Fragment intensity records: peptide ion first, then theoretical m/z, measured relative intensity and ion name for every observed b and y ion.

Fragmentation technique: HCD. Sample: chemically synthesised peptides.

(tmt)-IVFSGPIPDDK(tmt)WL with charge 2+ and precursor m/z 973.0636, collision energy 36
1) [343.254, 100.0] "b1"
2) [442.323, 74.0] "b2"
3) [501.777, 2.0] "y6 2+"
4) [589.391, 35.0] "b3"
5) [675.439, 49.0] "y3"
6) [676.423, 30.0] "b4"
7) [733.445, 21.0] "b5"
8) [790.466, 24.0] "y4"
9) [814.477, 10.0] "b11 2+"
10) [830.497, 5.0] "b6"
11) [905.493, 2.0] "y5"
12) [907.516, 4.0] "b12 2+"
13) [943.581, 18.0] "b7"
14) [1002.546, 53.0] "y6"
15) [1115.630, 2.0] "y7"
16) [1155.661, 6.0] "b9"
17) [1212.683, 8.0] "y8"
18) [1269.704, 11.0] "y9"
19) [1270.688, 12.0] "b10"
20) [1356.736, 10.0] "y10"
21) [1503.804, 7.0] "y11"
22) [1602.873, 5.0] "y12"

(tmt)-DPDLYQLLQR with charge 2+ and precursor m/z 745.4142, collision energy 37
1) [175.119, 31.0] "y1"
2) [303.178, 6.0] "y2"
3) [345.197, 100.0] "b1"
4) [416.262, 6.0] "y3"
5) [442.250, 2.0] "b2"
6) [529.346, 5.0] "y4"
7) [557.277, 47.0] "b3"
8) [657.404, 6.0] "y5"
9) [670.361, 38.0] "b4"
10) [820.468, 9.0] "y6"
11) [833.424, 24.0] "b5"
12) [933.552, 47.0] "y7"
13) [961.483, 31.0] "b6"
14) [1048.579, 5.0] "y8"
15) [1074.567, 14.0] "b7"
16) [1145.631, 99.0] "y9"
17) [1187.651, 5.0] "b8"
18) [1315.710, 3.0] "b9"

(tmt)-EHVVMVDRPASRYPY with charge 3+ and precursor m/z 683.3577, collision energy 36
1) [182.081, 4.0] "y1"
2) [248.639, 5.0] "b2 2+"
3) [279.134, 46.0] "y2"
4) [298.174, 19.0] "b3 2+"
5) [347.708, 30.0] "b4 2+"
6) [359.213, 20.0] "b1"
7) [413.228, 10.0] "b5 2+"
8) [427.214, 10.0] "y7 2+"
9) [442.197, 7.0] "y3"
10) [496.272, 39.0] "b2"
11) [505.264, 63.0] "y8 2+"
12) [595.340, 28.0] "b3"
13) [598.326, 24.0] "b8 2+"
14) [682.371, 100.0] "b10 2+"
15) [694.409, 20.0] "b4"
16) [727.366, 11.0] "y12 2+"
17) [756.367, 4.0] "y6"
18) [776.901, 11.0] "y13 2+"
19) [803.938, 4.0] "b12 2+"
20) [825.449, 10.0] "b5"
21) [845.430, 29.0] "y14 2+"
22) [853.420, 51.0] "y7"
23) [924.517, 4.0] "b6"
24) [1009.521, 8.0] "y8"
25) [1039.544, 16.0] "b7"

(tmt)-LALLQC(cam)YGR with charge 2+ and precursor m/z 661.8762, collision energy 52
1) [175.119, 34.0] "y1"
2) [232.140, 10.0] "y2"
3) [343.254, 67.0] "b1"
4) [395.204, 8.0] "y3"
5) [414.291, 100.0] "b2"
6) [527.375, 68.0] "b3"
7) [555.234, 5.0] "y4"
8) [640.460, 15.0] "b4"
9) [683.293, 3.0] "y5"
10) [768.518, 3.0] "b5"
11) [796.377, 1.0] "y6"

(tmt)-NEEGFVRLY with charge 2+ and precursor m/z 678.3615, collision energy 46
1) [182.081, 6.0] "y1"
2) [295.165, 6.0] "y2"
3) [344.213, 25.0] "b1"
4) [451.266, 6.0] "y3"
5) [473.256, 34.0] "b2"
6) [531.282, 2.0] "b7 2+"
7) [550.335, 3.0] "y4"
8) [602.298, 40.0] "b3"
9) [659.320, 100.0] "b4"
10) [754.425, 18.0] "y6"
11) [806.388, 50.0] "b5"
12) [883.467, 8.0] "y7"
13) [905.457, 10.0] "b6"
14) [1012.510, 3.0] "y8"

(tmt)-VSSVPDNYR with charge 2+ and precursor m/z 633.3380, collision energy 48
1) [175.119, 100.0] "y1"
2) [329.239, 60.0] "b1"
3) [338.182, 17.0] "y2"
4) [416.271, 79.0] "b2"
5) [452.225, 42.0] "y3"
6) [503.303, 82.0] "b3"
7) [567.252, 3.0] "y4"
8) [602.371, 15.0] "b4"
9) [664.305, 6.0] "y5"
10) [814.451, 4.0] "b6"

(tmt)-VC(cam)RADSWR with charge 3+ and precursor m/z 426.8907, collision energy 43
1) [175.119, 100.0] "y1"
2) [323.189, 8.0] "b3 2+"
3) [329.239, 25.0] "b1"
4) [358.707, 2.0] "b4 2+"
5) [361.198, 7.0] "y2"
6) [395.701, 2.0] "y6 2+"
7) [416.221, 30.0] "b5 2+"
8) [448.230, 33.0] "y3"
9) [459.737, 4.0] "b6 2+"
10) [475.717, 4.0] "y7 2+"
11) [489.269, 10.0] "b2"
12) [563.257, 10.0] "y4"
13) [634.294, 8.0] "y5"